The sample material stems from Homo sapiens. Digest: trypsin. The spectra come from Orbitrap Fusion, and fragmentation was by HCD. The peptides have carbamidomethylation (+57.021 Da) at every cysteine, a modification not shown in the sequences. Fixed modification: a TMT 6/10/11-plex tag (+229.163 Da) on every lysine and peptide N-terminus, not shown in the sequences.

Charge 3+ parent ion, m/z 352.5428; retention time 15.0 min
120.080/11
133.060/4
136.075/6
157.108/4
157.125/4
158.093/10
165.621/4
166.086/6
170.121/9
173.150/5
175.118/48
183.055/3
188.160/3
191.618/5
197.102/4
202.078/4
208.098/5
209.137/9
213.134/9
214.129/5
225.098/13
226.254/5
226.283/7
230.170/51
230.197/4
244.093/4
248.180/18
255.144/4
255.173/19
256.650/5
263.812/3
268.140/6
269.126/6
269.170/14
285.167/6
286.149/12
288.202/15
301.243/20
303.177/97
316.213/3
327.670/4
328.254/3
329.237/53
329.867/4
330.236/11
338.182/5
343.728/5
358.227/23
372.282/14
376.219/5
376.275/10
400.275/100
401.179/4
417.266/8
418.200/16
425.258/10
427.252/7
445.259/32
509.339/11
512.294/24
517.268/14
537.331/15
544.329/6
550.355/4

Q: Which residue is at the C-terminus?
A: R = arginine.

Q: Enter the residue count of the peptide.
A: 7 residues long.

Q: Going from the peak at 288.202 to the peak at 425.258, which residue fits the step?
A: The peaks are 137.056 apart, matching histidine (H) with residue mass 137.059.

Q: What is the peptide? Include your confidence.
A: QSVSHIR
Probability correct: 98%

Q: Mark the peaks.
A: cleaved tag (230.170), y1+ (175.118), b2+ (445.259), y4+ (512.294), b1+ (358.227), y2+ (288.202), a1+ (330.236), y1-NH3+ (158.093), y3+ (425.258), y3++ (213.134), a2+ (417.266), b2-H2O+ (427.252), b3+ (544.329), y4++ (256.650), int. SHI (338.182), y1-H2O+ (157.108)

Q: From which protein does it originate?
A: Transport and Golgi organization protein 6 homolog (TANGO6, Q9C0B7), residues 491 to 497.

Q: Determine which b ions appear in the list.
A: b1, b2 and b3.

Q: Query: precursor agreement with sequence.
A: Error -1.9 ppm vs. calculated m/z 352.5435.

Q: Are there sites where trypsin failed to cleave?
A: None.